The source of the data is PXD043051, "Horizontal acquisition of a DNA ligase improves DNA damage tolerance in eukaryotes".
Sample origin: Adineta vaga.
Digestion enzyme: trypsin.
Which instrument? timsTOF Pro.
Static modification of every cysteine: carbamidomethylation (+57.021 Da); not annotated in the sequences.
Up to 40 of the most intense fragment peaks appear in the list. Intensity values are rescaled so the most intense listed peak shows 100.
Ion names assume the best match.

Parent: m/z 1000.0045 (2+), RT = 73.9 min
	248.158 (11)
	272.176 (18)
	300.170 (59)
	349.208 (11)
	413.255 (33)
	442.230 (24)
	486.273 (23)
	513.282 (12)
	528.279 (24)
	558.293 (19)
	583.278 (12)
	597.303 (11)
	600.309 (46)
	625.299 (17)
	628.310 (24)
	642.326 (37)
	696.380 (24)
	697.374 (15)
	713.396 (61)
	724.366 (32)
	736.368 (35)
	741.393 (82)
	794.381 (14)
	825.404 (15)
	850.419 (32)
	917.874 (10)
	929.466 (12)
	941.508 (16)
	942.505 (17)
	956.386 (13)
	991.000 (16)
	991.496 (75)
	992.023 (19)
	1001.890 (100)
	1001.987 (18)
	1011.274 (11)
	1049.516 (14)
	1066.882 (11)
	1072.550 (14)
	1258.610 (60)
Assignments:
- 248.16: y_2
- 272.18: a_2
- 300.17: b_2
- 349.21: y_3
- 413.26: b_3
- 442.23: int(IDNV)
- 486.27: y_4
- 528.28: b_4
- 583.28: y_5-NH3
- 600.31: y_5
- 625.30: b_5-NH3
- 642.33: b_5
- 713.40: y_6
- 724.37: b_6-NH3
- 736.37: y_13++
- 741.39: b_6
- 850.42: y_15++
- 941.51: y_8
- 942.51: y_8 iso1
- 991.00: prec-H2O++
- 991.50: prec-NH3++
- 1072.55: y_9
- 1258.61: y_11
Match: LWIDNVGEMDIINHTTK
P(correct): 99%
Molecular formula: C88H139N23O28S
Bonds covered: 12 of 16
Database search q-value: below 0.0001
Observed mass: 1997.994 Da